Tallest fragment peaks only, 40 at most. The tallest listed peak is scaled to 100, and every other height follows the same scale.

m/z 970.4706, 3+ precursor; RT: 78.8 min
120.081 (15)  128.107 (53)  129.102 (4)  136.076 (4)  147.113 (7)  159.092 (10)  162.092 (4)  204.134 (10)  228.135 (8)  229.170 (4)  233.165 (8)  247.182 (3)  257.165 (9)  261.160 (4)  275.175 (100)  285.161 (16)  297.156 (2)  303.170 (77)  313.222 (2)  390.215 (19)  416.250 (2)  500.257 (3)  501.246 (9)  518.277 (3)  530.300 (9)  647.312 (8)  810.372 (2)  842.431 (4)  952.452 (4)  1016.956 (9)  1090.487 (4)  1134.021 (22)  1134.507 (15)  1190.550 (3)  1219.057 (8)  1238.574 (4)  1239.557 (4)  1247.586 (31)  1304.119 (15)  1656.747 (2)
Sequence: (+42.01)-LFIGGLSFETTEESLRNYYEQWGK
Estimated confidence: 80%
Measured neutral mass: 2908.390 Da
Peak annotations: 120.081 -> immonium F, 128.107 -> a1, 129.102 -> y1-H2O, 136.076 -> immonium Y, 147.113 -> y1, 159.092 -> immonium W, 204.134 -> y2, 228.135 -> int. IGG, 233.165 -> int. FI-CO, 261.160 -> int. FI, 275.175 -> a2, 285.161 -> b2-H2O, 303.170 -> b2, 390.215 -> y3, 416.250 -> b3, 500.257 -> y4-H2O, 501.246 -> y4-NH3, 518.277 -> y4, 530.300 -> b5, 647.312 -> y5, 810.372 -> y6, 952.452 -> y15²⁺, 1016.956 -> y16²⁺, 1090.487 -> y17²⁺, 1134.021 -> y18²⁺, 1190.550 -> y19²⁺, 1219.057 -> y20²⁺, 1238.574 -> y21-H2O²⁺, 1247.586 -> y21²⁺, 1304.119 -> y22²⁺

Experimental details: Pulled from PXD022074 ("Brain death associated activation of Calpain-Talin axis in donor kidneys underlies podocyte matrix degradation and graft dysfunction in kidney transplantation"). Species: Homo sapiens. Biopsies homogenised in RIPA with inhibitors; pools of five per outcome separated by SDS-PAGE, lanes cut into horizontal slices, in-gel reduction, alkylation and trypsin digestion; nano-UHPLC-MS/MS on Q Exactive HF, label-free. The proteins had been digested by trypsin. Spectrometer: Q Exactive HF.